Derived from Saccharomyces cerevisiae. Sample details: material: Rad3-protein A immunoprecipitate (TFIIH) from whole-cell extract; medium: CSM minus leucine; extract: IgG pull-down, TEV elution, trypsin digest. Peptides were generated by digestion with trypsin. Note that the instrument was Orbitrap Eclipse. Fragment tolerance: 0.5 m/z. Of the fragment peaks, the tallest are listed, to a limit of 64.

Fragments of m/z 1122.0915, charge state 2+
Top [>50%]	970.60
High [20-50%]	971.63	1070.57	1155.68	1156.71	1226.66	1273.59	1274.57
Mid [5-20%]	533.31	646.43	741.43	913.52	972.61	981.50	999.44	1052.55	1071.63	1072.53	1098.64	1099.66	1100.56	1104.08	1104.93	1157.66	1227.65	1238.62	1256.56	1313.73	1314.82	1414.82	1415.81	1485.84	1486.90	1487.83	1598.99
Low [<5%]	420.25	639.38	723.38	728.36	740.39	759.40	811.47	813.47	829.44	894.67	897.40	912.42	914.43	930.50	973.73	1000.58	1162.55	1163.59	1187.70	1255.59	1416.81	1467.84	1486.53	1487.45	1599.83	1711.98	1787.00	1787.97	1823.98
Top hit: NGWVTSLATSAGQPNLLLSASR
Match confidence: firm
Modifications: none
Theoretical neutral mass: 2242.1706 Da
Error: -1.0 ppm
Share of listed intensity explained: 78%
Source protein: Small ribosomal subunit protein RACK1 (ASC1, P38011)
Taxon: Saccharomyces cerevisiae
Observed mass: 2242.168 Da
Order taken from the database: N1-V4, T5-S6, P14-N15, S19-R22
Marked peaks: y4 420.25; y5 533.31; y6 646.43; b7-H2O 740.39; y7 759.40; b8-H2O 811.47; b8 829.44; b9-H2O 912.42; b9-NH3 913.52; b9-NH3 iso1 914.43; b9 930.50; y9 970.60; y9 iso1 971.63; b10-H2O 999.44; b11-H2O 1070.57; b11-H2O iso1 1071.63; y10 1098.64; y10 iso1 1099.66; y11 1155.68; y11 iso1 1156.71; y12 1226.66; y12 iso1 1227.65; b13-H2O 1255.59; b13-NH3 1256.56; b13 1273.59; b13 iso1 1274.57; y13 1313.73; y13 iso1 1314.82; y14 1414.82; y14 iso1 1415.81; y15 1485.84; y16 1598.99; y16 iso1 1599.83; y18 1787.00; y18 iso1 1787.97; b18 1823.98